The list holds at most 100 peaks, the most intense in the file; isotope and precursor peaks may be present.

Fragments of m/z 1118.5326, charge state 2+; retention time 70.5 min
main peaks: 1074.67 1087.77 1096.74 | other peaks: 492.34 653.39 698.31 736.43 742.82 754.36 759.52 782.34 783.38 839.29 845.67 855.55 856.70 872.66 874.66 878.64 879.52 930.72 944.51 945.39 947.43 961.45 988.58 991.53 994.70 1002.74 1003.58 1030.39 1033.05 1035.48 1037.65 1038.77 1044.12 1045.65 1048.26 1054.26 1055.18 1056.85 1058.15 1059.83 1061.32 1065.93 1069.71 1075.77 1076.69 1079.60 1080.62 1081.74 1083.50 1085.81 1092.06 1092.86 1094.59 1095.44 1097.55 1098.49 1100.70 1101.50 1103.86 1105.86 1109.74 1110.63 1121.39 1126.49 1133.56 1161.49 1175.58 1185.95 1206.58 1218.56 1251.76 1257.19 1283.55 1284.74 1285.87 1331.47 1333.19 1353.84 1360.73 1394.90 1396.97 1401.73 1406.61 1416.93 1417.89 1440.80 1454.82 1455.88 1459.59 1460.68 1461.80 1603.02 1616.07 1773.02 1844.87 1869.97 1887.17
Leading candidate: GASVQMGETFMPSNIATAVFR with a sodium ion in place of a proton (+21.982 Da) (unlocalised)
Posterior probability: 0.40
Not ruled out: another sequence or form - 0.60
Measured neutral mass: 2235.051 Da
Fragment ions: 492.34 y4+, 1206.58 y11+, 1353.84 y12+, 1454.82 y13+, 782.34 b8+, 1030.39 b10+, 1161.49 b11+, 1459.59 b14+, 759.52 y7-H2O+, 754.36 a8+, 855.55 a9+, 1109.74 parent-H2O++, 783.38 b8+ 13C, 1455.88 y13+ 13C, 1460.68 b14+ 13C

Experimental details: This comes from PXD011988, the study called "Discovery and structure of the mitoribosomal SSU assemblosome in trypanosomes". Species of origin: Trypanosoma brucei brucei TREU927. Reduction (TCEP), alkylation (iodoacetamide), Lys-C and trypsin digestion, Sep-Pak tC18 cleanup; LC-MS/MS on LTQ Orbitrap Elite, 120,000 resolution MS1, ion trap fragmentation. Sample details: strain: TREU927; material: affinity-purified mitoribosomal small subunit assembly intermediate. Digestion was done with trypsin. Note that the instrument was LTQ Orbitrap Elite. Fragment masses are of low resolution, good to about 0.5 m/z.